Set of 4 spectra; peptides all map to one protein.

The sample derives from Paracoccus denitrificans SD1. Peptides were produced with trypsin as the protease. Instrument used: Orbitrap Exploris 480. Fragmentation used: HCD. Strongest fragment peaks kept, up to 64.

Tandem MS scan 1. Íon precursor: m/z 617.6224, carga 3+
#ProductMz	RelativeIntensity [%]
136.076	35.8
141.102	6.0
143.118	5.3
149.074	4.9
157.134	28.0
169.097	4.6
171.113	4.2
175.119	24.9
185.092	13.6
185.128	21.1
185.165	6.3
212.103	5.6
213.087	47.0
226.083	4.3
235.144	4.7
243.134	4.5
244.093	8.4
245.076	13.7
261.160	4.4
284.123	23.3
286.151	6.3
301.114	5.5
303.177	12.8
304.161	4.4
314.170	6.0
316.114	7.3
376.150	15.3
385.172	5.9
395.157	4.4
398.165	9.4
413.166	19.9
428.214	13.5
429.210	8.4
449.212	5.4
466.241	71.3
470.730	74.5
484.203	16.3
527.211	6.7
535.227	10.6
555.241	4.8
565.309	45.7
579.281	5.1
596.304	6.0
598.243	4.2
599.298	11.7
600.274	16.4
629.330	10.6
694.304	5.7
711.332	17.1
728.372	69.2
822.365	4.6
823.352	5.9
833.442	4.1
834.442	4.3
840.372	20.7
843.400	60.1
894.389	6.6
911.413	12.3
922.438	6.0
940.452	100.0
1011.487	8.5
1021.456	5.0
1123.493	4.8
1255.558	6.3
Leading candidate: ALENPADEAPDYVYQR - confident
Peak labels: 175.119 (y1) | 303.177 (y2) | 466.241 (y3) | 565.309 (y4) | 728.372 (y5) | 843.400 (y6) | 940.452 (y7) | 470.730 (y7²⁺) | 1011.487 (y8) | 1255.558 (y10) | 185.128 (b2) | 314.170 (b3) | 428.214 (b4) | 596.304 (b6) | 711.332 (b7) | 840.372 (b8) | 911.413 (b9) | 1123.493 (b11) | 286.151 (y2-NH3) | 449.212 (y3-NH3) | 922.438 (y7-H2O) | 579.281 (b6-NH3) | 694.304 (b7-NH3) | 822.365 (b8-H2O) | 823.352 (b8-NH3) | 894.389 (b9-NH3) | 157.134 (a2) | 141.102 (int(PA-CO)) | 169.097 (int(PA)) | 185.092 (int(PD-CO)) | 212.103 (int(NP)) | 213.087 (int(PD)) | 226.083 (int(EN-H2O)) | 243.134 (int(LE)) | 244.093 (int(EN)) | 245.076 (int(DE)) | 284.123 (int(PAD)) | 316.114 (int(ADE)) | 376.150 (int(PDY)) | 398.165 (int(NPAD)) | 413.166 (int(PADE)) | 484.203 (int(PADEA)) | 136.076 (imm Y)

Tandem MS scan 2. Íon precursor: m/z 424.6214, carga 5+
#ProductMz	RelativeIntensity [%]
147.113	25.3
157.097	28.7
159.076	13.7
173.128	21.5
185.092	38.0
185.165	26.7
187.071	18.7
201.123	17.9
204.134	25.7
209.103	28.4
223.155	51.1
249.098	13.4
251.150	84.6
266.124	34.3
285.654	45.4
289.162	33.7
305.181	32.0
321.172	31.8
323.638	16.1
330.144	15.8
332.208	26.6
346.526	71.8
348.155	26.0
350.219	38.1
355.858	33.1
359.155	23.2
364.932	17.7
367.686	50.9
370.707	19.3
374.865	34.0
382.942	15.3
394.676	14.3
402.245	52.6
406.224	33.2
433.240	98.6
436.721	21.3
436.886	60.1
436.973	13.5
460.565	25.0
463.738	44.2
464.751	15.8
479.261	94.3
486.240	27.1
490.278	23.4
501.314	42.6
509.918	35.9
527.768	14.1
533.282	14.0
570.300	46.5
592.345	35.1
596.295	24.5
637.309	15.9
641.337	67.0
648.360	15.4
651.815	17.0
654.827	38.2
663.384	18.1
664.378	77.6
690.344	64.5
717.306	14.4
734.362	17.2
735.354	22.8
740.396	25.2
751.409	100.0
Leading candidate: HLVEIAHQHGADAVAHGATGK - confident
Peak labels: 147.113 (y1) | 204.134 (y2) | 305.181 (y3) | 433.240 (y5) | 570.300 (y6) | 285.654 (y6²⁺) | 641.337 (y7) | 321.172 (y7²⁺) | 370.707 (y8²⁺) | 406.224 (y9²⁺) | 463.738 (y10²⁺) | 527.768 (y12²⁺) | 596.295 (y13²⁺) | 486.240 (y15³⁺) | 509.918 (y16³⁺) | 251.150 (b2) | 350.219 (b3) | 479.261 (b4) | 592.345 (b5) | 663.384 (b6) | 464.751 (b8²⁺) | 533.282 (b9²⁺) | 355.858 (b9³⁺) | 374.865 (b10³⁺) | 654.827 (b12²⁺) | 436.886 (b12³⁺) | 690.344 (b13²⁺) | 460.565 (b13³⁺) | 651.815 (y14-NH3²⁺) | 332.208 (b3-H2O) | 223.155 (a2) | 159.076 (int(TG)) | 187.071 (int(AD)) | 209.103 (int(AH)) | 266.124 (int(HQ))

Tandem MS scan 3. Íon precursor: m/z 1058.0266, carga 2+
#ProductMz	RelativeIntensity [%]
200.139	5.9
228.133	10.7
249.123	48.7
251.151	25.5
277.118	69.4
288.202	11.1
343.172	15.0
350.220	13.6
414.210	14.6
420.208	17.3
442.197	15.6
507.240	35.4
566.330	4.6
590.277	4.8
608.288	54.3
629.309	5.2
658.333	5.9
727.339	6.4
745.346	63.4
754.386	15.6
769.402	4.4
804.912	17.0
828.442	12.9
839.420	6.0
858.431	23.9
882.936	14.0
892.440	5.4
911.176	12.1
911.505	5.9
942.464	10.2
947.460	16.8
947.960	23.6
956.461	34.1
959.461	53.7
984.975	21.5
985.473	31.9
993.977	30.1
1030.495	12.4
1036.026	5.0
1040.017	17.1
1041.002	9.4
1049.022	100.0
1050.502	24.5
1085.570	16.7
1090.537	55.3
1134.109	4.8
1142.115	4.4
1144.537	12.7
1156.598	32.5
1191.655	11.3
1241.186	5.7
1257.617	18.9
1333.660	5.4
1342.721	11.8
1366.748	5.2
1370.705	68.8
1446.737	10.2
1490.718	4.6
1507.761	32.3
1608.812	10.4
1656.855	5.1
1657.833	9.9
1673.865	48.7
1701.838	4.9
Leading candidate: RGEAPFSVDANLLHTSSEGK - confident
Peak labels: 420.208 (y4) | 507.240 (y5) | 608.288 (y6) | 745.346 (y7) | 858.431 (y8) | 1085.570 (y10) | 1156.598 (y11) | 1701.838 (y16) | 343.172 (b3) | 414.210 (b4) | 658.333 (b6) | 959.461 (b9) | 1030.495 (b10) | 1144.537 (b11) | 1257.617 (b12) | 629.309 (b12²⁺) | 1370.705 (b13) | 1507.761 (b14) | 754.386 (b14²⁺) | 1608.812 (b15) | 804.912 (b15²⁺) | 956.461 (b18²⁺) | 984.975 (b19²⁺) | 590.277 (y6-H2O) | 942.464 (y18-H2O²⁺) | 839.420 (b16-H2O²⁺) | 882.936 (b17-H2O²⁺) | 947.460 (b18-H2O²⁺) | 947.960 (b18-NH3²⁺) | 1049.022 (parent-H2O²⁺) | 200.139 (int(NL-CO)) | 228.133 (int(NL)) | 251.151 (int(LH)) | 985.473 (b19²⁺ isotope)

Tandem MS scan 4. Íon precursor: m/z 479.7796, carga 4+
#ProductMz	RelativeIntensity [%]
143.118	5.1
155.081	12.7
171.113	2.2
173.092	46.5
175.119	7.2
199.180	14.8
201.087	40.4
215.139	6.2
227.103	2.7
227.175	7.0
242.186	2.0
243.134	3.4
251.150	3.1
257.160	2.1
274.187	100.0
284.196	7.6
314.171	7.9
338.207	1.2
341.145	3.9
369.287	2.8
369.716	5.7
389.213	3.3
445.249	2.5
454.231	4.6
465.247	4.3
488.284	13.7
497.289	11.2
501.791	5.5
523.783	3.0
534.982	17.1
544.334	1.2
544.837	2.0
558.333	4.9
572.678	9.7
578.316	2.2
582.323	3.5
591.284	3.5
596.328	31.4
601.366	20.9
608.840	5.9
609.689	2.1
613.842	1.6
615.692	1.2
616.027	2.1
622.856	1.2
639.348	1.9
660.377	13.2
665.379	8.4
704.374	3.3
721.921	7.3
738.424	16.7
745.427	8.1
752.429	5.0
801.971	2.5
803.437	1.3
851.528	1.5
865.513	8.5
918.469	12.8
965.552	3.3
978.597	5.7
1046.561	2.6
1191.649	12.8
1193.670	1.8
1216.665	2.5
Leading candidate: AELLGIKPENIHIVDVR - confident
Peak labels: 175.119 (y1) | 274.187 (y2) | 389.213 (y3) | 488.284 (y4) | 601.366 (y5) | 738.424 (y6) | 369.716 (y6²⁺) | 965.552 (y8) | 1191.649 (y10) | 596.328 (y10²⁺) | 660.377 (y11²⁺) | 745.427 (y13²⁺) | 497.289 (y13³⁺) | 801.971 (y14²⁺) | 534.982 (y14³⁺) | 572.678 (y15³⁺) | 615.692 (y16³⁺) | 201.087 (b2) | 314.171 (b3) | 257.160 (y2-NH3) | 173.092 (a2) | 143.118 (int(LG-CO)) | 171.113 (int(LG)) | 199.180 (int(LL-CO)) | 215.139 (int(EL-CO)) | 227.103 (int(PE)) | 227.175 (int(LL)) | 242.186 (int(IK)) | 243.134 (int(EL)) | 251.150 (int(IH)) | 284.196 (int(LLG)) | 341.145 (int(PEN)) | 454.231 (int(PENI)) | 465.247 (int(HIVD)) | 591.284 (int(PENIH)) | 704.374 (int(PENIHI)) | 616.027 (y16³⁺ isotope)

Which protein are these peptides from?
Argininosuccinate synthase (argG, A1AZB7).

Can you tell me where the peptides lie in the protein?
AELLGIKPENIHIVDVR (53-69), HLVEIAHQHGADAVAHGATGK (105-125), RGEAPFSVDANLLHTSSEGK (176-195), ALENPADEAPDYVYQR (196-211).

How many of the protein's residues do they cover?
The covered part amounts to 74 of 408 residues (18%).